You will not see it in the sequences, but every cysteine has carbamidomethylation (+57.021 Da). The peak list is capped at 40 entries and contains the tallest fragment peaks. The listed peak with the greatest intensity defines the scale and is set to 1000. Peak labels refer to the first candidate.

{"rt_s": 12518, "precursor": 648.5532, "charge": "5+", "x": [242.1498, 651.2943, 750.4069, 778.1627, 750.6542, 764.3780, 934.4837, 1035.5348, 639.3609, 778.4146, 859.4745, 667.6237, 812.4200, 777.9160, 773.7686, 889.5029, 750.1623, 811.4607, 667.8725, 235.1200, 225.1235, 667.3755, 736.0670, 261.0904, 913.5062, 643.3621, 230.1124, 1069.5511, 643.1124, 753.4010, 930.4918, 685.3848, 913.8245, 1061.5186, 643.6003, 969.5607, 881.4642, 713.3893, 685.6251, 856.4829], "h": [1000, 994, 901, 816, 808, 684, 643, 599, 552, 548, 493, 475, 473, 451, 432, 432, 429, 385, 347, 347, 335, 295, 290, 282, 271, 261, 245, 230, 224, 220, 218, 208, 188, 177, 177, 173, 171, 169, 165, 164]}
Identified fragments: 639.36 -> y10(2+), 773.77 -> y20(3+), 811.46 -> y21(3+) +I, 889.50 -> y23(3+) +PH, 242.15 -> b2 +LQ, 736.07 -> b20(3+), 225.12 -> b2-17, 685.38 -> b13-18(2+)
Possible sequences: {"LQMEAPHIIVGTPGRVFDMLNRRYLSPK": "60%", "another sequence or form": "40%"}
Observed mass: 3237.730 Da

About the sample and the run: Sample source (organism): Homo sapiens. Conditions of this sample: material: high-grade serous ovarian tumour tissue; clinical group: high-grade serous ovarian cancer. Digestion protease: trypsin. Fragmentation used: HCD.